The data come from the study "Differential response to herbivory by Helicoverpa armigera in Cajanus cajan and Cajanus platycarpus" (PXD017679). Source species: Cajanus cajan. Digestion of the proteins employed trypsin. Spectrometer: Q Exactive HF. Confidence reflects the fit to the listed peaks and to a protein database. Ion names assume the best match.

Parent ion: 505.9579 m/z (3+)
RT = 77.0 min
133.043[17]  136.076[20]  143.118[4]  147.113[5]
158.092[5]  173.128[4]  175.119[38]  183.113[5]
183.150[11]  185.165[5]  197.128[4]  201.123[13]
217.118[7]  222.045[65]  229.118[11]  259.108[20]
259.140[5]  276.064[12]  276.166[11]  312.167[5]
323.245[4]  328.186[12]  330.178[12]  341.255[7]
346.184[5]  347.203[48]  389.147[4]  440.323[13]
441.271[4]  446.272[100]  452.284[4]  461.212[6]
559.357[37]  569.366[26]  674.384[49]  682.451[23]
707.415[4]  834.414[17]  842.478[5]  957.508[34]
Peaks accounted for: {"133.043": "C(cam) immonium", "158.092": "y1-NH3", "175.119": "y1", "201.123": "int(VE-CO)", "229.118": "int(VE)", "259.140": "y2-NH3", "276.064": "int(C[Carbamidomethyl]D)", "276.166": "y2", "323.245": "b3-H2O", "328.186": "int(VVE)", "330.178": "y3-NH3", "341.255": "b3", "347.203": "y3", "389.147": "int(LC[Carbamidomethyl]D)", "440.323": "b4", "441.271": "int(IVVE)", "446.272": "y4", "559.357": "y5", "569.366": "b5", "674.384": "y6", "682.451": "b6", "834.414": "y7", "842.478": "b7", "957.508": "b8"}
Likeliest peptide: KIVVELC[Carbamidomethyl]DIVATR
Confidence in the match: 99%
Modifications: carbamidomethylation on C7
Elemental formula: C66H118N18O20S
Theoretical neutral mass: 1514.8490 Da
Matched intensity: 75%
Bonds covered: 10 of 12
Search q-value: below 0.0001
Observed mass: 1514.852 Da
Stretches of unproven order: K1-V3